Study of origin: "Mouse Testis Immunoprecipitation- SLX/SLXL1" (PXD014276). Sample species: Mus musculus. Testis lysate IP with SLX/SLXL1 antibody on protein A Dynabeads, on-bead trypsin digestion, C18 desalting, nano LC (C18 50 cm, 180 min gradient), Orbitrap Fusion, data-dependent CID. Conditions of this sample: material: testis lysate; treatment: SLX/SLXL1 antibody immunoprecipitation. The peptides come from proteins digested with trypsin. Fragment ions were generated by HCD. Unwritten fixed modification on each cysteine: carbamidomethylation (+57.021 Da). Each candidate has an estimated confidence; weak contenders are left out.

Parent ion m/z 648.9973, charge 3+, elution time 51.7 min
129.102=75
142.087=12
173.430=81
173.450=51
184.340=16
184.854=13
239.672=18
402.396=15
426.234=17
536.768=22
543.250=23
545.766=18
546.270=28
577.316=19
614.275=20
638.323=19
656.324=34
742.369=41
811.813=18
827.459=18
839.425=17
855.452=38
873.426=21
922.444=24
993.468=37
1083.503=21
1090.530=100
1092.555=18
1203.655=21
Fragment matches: {"y5": 577.316, "y9": 993.468, "y10 +P": 1090.530, "y10^2+": 545.766, "y16^2+": 873.426, "b6": 614.275, "b7 +K": 742.369, "b8 +I": 855.452, "y1-H2O": 129.102, "a8": 827.459, "int PDSDKI": 656.324}
Top hit: KAPDSDKIPATEDTTLDK - 90%
Theoretical neutral mass: 1943.9688 Da
Error: +0.7 ppm
Share of listed intensity explained: 49%
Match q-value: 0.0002
From protein: SH3 domain-containing protein 21 (Sh3d21, Q7TSG5)